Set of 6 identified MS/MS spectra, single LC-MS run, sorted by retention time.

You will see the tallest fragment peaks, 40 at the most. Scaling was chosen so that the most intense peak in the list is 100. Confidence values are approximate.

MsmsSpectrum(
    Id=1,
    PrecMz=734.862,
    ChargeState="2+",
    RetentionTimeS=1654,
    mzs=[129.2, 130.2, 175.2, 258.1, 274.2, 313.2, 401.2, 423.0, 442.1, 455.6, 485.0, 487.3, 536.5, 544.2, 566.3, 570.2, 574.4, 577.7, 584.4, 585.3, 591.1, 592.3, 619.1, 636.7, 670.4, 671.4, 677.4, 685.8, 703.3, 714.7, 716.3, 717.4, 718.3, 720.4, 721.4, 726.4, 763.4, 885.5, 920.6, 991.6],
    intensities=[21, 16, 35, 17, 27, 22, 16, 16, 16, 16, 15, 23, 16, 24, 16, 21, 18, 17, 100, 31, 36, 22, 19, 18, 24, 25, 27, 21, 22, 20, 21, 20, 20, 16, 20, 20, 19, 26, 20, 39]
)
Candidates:
* DGSAFAQAHPPATAK	high
Mods: none
Calculated monoisotopic mass: 1467.7106 Da
Cleavages seen: 6 of 14
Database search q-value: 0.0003
Residues the ladder does not order: D1-F5, P11-K15
Identified fragments:
mz,ion
129.2,y1-H2O
313.2,b4-H2O
487.3,y5
584.4,y6
585.3,y6 M+1
677.4,b7
720.4,a8
721.4,y7
885.5,b9
920.6,y9
991.6,y10

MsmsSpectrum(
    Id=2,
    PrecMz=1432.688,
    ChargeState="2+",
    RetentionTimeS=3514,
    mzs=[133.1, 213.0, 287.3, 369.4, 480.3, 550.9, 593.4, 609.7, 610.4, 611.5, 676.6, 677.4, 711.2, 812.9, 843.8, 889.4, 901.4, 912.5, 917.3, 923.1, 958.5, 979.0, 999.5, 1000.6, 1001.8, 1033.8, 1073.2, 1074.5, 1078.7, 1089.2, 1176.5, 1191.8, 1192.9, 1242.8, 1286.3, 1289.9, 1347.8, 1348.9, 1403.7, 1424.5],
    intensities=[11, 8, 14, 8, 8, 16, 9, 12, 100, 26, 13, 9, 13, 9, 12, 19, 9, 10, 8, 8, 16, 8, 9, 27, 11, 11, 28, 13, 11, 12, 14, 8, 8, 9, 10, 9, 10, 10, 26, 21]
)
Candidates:
* VKLDNSADDDDDSAGGPNLQQVPPQLR	fairly high
Mods: none
Calculated monoisotopic mass: 2863.3584 Da
Cleavages seen: 6 of 26
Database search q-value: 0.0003
Residues the ladder does not order: V1-D9, D10-A14, P17-N18, L19-V22, P24-R27
Identified fragments:
mz,ion
593.4,y5-NH3
610.4,y5
611.5,y5 M+1
711.2,b7-NH3
958.5,b9
1078.7,y9
1176.5,b23(2+)
1289.9,y11
1403.7,y13

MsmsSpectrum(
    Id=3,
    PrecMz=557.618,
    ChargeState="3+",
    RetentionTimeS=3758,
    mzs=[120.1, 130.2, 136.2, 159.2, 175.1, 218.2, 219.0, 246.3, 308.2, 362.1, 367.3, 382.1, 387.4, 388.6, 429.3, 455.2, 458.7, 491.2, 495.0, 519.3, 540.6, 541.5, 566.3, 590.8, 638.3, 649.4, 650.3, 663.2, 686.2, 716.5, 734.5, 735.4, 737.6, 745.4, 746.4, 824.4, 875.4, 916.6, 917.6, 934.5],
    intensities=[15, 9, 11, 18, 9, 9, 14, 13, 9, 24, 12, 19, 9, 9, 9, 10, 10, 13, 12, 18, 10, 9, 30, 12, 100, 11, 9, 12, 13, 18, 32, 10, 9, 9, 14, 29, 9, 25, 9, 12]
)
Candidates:
* EDHIAPALSVFEGSAK	high
Mods: none
Calculated monoisotopic mass: 1669.8312 Da
Cleavages seen: 10 of 15
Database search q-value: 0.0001
Residues the ladder does not order: E1-H3, I4-A5, G13-S14, A15-K16
Identified fragments:
mz,ion
120.1,imm. F
130.2,y1-NH3
218.2,y2
246.3,y5(2+)
362.1,y4
382.1,b3
458.7,b9-H2O(2+)
491.2,y5
566.3,b5
590.8,b11(2+)
638.3,y6
663.2,b6
734.5,b7
735.4,b7 M+1
737.6,y7
824.4,y8
934.5,b9

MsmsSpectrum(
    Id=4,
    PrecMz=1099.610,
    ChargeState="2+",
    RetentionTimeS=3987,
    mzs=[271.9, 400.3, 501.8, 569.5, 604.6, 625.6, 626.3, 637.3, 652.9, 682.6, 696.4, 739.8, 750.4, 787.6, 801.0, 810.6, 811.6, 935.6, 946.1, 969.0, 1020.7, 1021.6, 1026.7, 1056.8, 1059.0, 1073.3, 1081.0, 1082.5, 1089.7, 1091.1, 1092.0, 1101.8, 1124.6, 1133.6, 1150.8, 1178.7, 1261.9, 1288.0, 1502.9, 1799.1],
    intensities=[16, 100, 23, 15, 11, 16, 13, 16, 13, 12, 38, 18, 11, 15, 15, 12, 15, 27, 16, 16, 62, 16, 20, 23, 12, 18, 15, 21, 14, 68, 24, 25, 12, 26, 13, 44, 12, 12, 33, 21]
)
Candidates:
* YRVGANYLQLPINAPQPGVK	fairly high
Mods: none
Calculated monoisotopic mass: 2197.2008 Da
Cleavages seen: 8 of 19
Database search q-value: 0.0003
Residues the ladder does not order: Y1-L8, P11-I12, P15-Q16, P17-V19
Identified fragments:
mz,ion
400.3,y4
625.6,y6
696.4,y7
787.6,b14(2+)
810.6,y8
1020.7,y10
1021.6,y10 M+1
1026.7,b19(2+)
1091.1,p-H2O(2+)
1133.6,y11
1178.7,b10
1261.9,y12
1502.9,b13
1799.1,b16

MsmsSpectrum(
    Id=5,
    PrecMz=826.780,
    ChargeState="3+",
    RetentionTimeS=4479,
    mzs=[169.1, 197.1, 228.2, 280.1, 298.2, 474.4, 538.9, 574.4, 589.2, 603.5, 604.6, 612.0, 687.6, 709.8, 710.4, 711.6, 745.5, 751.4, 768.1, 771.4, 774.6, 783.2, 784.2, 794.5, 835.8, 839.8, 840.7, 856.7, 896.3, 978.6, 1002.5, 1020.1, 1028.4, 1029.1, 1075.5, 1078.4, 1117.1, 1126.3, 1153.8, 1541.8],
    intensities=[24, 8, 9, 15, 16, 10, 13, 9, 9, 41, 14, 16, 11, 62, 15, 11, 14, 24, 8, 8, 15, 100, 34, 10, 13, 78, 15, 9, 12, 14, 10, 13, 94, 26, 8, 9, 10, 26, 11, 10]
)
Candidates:
* GGIPVTYLLFPDEGHGLVRPANR	fairly high
Mods: none
Calculated monoisotopic mass: 2477.3179 Da
Cleavages seen: 7 of 22
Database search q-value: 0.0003
Residues the ladder does not order: G1-I3, P4-V5, T6-L8, P11-D12, G14-R23
Identified fragments:
mz,ion
228.2,b3
538.9,y10(2+)
603.5,y11(2+)
709.8,y13(2+)
751.4,y20(3+)
783.2,y14(2+)
839.8,y15(2+)
896.3,y16(2+) or b9-H2O
1002.5,y9-NH3 or b19-H2O(2+)
1028.4,y18(2+)
1117.1,y20-H2O(2+)
1126.3,y20(2+)

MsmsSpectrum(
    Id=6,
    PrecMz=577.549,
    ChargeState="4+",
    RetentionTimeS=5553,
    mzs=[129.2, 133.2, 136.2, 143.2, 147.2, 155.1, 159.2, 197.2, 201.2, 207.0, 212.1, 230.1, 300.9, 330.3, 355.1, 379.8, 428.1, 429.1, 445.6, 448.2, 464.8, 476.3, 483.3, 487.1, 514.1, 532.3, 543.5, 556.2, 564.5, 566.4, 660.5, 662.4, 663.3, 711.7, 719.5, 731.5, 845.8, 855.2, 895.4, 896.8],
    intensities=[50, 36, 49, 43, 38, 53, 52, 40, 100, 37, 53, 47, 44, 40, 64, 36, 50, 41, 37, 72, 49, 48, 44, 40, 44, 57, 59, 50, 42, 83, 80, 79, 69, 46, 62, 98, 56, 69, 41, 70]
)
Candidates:
* GAAADLTGTLLTAWAYAGAGDGKR	fairly high
Mods: none
Calculated monoisotopic mass: 2306.1655 Da
Cleavages seen: 6 of 23
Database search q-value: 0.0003
Residues the ladder does not order: G1-A2, A3-L11, A13-Y16, G18-A19, G20-R24
Identified fragments:
mz,ion
129.2,b2
136.2,imm. Y
159.2,imm. W
532.3,y5
543.5,b12(2+)
660.5,y7
662.4,y13(2+)
731.5,y8

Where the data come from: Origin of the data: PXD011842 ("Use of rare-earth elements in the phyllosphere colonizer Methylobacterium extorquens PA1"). The sample under study is from Methylorubrum extorquens PA1. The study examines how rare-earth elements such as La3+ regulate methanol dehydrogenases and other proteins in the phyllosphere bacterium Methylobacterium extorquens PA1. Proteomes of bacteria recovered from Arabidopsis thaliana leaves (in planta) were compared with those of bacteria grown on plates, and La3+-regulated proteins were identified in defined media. Sample details: strain: PA1; material: bacterial cells. Peptides were generated by digestion with trypsin. Instrument: Orbitrap Fusion (fragmentation by HCD). MS2 resolution: low (0.5 m/z tolerance).